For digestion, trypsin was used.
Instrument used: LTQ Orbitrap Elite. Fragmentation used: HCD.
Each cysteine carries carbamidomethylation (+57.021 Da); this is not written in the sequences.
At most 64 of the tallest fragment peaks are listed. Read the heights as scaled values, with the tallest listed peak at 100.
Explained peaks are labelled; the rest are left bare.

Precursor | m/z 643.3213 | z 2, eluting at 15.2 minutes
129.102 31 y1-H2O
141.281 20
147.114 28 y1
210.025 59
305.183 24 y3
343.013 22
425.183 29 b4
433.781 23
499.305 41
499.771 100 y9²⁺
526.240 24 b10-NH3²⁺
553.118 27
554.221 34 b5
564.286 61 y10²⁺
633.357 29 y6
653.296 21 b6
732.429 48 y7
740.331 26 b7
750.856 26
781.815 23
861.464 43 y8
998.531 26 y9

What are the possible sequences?
SAEHEVSLQSAK, probability 99%

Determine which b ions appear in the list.
b4, b5, b6 and b7.